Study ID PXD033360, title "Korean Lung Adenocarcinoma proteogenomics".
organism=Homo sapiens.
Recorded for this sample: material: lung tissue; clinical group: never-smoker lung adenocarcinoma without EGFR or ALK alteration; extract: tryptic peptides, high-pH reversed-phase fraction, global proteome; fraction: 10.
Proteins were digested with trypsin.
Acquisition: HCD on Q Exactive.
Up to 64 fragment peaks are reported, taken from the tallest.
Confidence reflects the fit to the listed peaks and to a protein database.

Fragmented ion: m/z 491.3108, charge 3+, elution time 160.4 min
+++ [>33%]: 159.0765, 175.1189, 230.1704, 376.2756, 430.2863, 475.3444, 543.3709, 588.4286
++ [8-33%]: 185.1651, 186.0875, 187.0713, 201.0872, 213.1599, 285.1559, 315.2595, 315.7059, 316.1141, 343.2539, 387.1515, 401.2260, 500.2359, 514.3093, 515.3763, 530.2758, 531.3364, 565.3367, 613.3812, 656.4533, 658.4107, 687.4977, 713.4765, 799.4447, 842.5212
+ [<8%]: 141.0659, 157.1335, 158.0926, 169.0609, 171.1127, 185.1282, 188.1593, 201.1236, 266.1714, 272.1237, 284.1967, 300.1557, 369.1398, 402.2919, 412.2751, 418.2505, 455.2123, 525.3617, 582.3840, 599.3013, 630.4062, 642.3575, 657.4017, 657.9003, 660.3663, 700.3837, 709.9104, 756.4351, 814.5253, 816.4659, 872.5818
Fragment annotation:
ion	m/z
y1	175.1189
y3	418.2505
y4	531.3364
y4++	266.1714
y5	630.4062
y5++	315.7059
y7	816.4659
y10++	565.3367
b1	343.2539
b2	430.2863
b3	543.3709
b4	656.4533
b5	713.4765
b6	842.5212
y1-NH3	158.0926
y3-NH3	401.2260
y4-NH3	514.3093
y5-NH3	613.3812
y7-NH3	799.4447
b2-H2O	412.2751
b3-H2O	525.3617
a1	315.2595
a2	402.2919
a3	515.3763
a6	814.5253
int IIG	284.1967
int IGE	300.1557
whole tag	230.1704
Match: (+229.16)-LSIIGEVLSRR
P(correct): 0.99
Calculated mass: 1470.9085 Da; Backbone bonds with an ion: 9 of 10; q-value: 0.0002; From protein: Mitofusin-1 (MFN1, Q8IWA4); Location: 64-74; Organism: Homo sapiens; Stretches of unproven order: S9-R10